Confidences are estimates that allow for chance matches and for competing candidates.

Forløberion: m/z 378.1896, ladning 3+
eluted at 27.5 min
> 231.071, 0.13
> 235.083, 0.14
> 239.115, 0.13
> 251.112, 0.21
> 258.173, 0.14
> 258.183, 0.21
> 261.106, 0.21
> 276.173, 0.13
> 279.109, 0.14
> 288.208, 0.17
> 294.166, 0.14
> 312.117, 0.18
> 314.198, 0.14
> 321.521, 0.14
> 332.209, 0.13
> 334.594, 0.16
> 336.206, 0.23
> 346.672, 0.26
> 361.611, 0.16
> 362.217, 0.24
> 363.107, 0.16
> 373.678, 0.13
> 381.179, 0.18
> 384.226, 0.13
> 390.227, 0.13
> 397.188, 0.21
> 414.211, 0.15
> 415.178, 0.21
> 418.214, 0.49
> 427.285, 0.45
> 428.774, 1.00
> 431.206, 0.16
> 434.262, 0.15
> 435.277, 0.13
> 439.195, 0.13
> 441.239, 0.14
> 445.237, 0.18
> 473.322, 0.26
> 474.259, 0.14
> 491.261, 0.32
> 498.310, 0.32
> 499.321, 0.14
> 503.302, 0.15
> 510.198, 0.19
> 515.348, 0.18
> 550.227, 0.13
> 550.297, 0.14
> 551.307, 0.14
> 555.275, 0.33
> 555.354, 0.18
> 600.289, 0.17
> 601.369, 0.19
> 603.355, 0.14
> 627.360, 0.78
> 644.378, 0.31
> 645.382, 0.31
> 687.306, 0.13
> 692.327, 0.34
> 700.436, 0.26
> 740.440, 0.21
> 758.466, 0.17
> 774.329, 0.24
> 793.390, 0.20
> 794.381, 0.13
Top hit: none found
Measured neutral mass: 1131.547 Da

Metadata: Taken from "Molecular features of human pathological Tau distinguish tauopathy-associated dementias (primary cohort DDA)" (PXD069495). Species: Homo sapiens. The digesting enzyme was trypsin. The peptides were measured on timsTOF Pro.